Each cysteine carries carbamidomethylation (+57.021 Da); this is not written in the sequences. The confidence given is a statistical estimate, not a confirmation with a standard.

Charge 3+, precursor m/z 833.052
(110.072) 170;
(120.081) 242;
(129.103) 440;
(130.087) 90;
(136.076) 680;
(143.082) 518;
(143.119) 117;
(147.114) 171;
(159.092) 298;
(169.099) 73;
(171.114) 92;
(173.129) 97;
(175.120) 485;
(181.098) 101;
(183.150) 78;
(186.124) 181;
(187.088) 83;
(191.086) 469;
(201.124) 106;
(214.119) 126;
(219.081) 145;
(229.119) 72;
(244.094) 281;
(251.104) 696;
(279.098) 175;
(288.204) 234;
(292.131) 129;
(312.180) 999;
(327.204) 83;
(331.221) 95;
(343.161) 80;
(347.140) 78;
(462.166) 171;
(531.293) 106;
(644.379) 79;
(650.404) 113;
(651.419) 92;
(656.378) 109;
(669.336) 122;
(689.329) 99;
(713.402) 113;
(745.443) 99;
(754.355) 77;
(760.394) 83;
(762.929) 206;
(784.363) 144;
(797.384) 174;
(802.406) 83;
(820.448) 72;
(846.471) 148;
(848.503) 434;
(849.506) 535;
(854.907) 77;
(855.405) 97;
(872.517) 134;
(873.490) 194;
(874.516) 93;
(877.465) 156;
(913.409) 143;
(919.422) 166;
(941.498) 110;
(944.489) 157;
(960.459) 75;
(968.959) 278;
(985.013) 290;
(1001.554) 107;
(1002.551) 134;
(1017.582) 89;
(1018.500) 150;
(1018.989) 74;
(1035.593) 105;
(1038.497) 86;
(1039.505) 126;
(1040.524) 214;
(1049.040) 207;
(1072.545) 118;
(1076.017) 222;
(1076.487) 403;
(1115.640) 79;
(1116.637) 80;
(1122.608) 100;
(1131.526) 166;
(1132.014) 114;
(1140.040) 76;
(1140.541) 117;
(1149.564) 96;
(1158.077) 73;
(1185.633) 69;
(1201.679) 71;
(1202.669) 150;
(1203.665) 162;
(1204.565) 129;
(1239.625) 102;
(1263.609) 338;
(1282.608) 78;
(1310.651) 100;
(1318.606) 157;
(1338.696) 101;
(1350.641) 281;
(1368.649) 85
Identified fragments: {"110.072": "H immonium", "120.081": "F immonium", "136.076": "Y immonium", "175.120": "y1", "191.086": "a2", "219.081": "b2", "312.180": "y2", "343.161": "internal QDV", "347.140": "b3", "462.166": "b4", "669.336": "y5", "784.363": "y6", "797.384": "y12^2", "854.907": "y13^2", "855.405": "y13^2 M+1", "913.409": "y7", "919.422": "y14^2", "960.459": "y15-NH3^2", "968.959": "y15^2", "1018.500": "y16^2", "1076.017": "y17^2", "1131.526": "y18-NH3^2", "1140.040": "y18^2", "1140.541": "y18^2 M+1", "1204.565": "y9", "1318.606": "y10"}
Peptide: SMQDVVEDFKNKYEDEIN(+0.98)HR
Confidence: very strong, 98%
Calculated mass: 2496.1227 Da; Intensity explained: 33%; Bond coverage: 14 of 19; Organism: Homo sapiens; Precursor neutral mass: 2496.134 Da

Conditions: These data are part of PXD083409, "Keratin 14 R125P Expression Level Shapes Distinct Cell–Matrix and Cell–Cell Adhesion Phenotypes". The sample was sourced from Homo sapiens. Conditions of this sample: material: integrin adhesion complexes from keratinocytes; time: 72 h culture; extract: DTBP-crosslinked integrin adhesion complex isolation, in-gel trypsin digestion. The proteins had been digested by trypsin. The mass spectrometer was Q Exactive HF.